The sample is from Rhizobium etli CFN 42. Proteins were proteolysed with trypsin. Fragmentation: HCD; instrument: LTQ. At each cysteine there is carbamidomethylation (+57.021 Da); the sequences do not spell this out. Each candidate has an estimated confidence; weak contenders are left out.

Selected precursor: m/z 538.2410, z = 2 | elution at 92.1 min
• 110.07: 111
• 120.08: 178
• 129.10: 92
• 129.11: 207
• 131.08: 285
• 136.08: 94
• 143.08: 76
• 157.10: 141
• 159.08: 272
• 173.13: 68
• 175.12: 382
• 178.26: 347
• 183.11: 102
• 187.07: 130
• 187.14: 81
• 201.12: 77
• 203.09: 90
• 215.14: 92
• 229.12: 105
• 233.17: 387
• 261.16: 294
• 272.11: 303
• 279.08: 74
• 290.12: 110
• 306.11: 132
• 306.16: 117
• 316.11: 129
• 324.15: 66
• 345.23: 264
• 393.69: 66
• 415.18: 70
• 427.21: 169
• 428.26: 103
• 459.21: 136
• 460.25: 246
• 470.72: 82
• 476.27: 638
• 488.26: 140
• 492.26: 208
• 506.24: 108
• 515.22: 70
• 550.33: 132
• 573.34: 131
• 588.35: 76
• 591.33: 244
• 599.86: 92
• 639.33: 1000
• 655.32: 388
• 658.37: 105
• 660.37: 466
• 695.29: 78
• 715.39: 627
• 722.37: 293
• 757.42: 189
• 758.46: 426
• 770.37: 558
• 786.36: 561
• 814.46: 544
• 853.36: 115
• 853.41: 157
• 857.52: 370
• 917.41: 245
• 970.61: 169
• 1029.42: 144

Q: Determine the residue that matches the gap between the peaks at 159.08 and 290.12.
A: The observed gap, 131.04, agrees with the residue mass of methionine (M), 131.04.

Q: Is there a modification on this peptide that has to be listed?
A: Yes, the following: oxidation on M4.

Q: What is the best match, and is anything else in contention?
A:
1. ASMM[+15.9949]YGLMR | good

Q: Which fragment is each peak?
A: a2 (131.08), imm(Y) (136.08), b2 (159.08), y1 (175.12), b3-H2O (272.11), b3 (290.12), y2 (306.16), y6 2+ (393.69), y7-CH4SO 2+ (427.21), y7 2+ (459.21), y4 (476.27), prec-CH4SO 2+ (506.24), y5 (639.33), y6-CH4SO (722.37), y6 (786.36), y7-CH4SO (853.41), y7 (917.41)
Looks chimeric with: LFVGGLGQGAR [z=2] - b2 (261.16), y5 (488.26), y7 (658.37), y8 (715.39), y9 (814.46)